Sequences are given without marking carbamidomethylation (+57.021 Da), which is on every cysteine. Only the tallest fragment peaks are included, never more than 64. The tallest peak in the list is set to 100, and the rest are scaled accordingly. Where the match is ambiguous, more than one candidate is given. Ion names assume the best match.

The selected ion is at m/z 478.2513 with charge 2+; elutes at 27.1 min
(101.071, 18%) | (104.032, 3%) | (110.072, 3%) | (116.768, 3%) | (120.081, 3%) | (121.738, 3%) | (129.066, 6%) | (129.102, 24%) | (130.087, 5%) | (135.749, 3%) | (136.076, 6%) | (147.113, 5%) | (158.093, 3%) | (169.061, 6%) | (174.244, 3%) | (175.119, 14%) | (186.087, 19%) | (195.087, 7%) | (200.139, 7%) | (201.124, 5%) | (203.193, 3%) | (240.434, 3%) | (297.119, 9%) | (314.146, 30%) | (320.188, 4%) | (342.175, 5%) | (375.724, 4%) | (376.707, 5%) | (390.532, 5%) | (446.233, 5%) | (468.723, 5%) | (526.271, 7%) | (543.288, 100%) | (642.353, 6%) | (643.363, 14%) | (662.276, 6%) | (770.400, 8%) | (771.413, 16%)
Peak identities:
m/z 175.12: y1 +R
m/z 446.23: y4 +SPS
m/z 543.29: y5 +P
m/z 642.35: y6 +V
m/z 186.09: b2 +GQ
m/z 314.15: b3 +Q
m/z 342.18: y3-NH3
m/z 376.71: y7-H2O++
m/z 169.06: b2-NH3
m/z 297.12: b3-NH3
m/z 158.09: a2
m/z 101.07: Imm-Q
Possible sequences: {"GQQVPSPSR": "secure"}
Formula: C39H66N14O14
Monoisotopic mass: 954.4883 Da
Precursor mass error: -0.3 ppm
Intensity explained: 58%
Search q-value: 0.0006
Organism: Drosophila melanogaster
Observed mass: 954.488 Da
Residues the ladder does not order: G1-Q2, S6-S8

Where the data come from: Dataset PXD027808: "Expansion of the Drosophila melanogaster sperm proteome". Organism: Drosophila melanogaster. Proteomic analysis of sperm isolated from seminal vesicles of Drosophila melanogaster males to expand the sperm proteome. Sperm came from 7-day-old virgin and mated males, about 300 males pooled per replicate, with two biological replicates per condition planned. Experimental condition: strain: w1118; material: sperm from seminal vesicles; time: 7 days old; medium: cornmeal medium. Proteins were proteolysed with trypsin. The mass spectrometer used for acquisition was Q Exactive.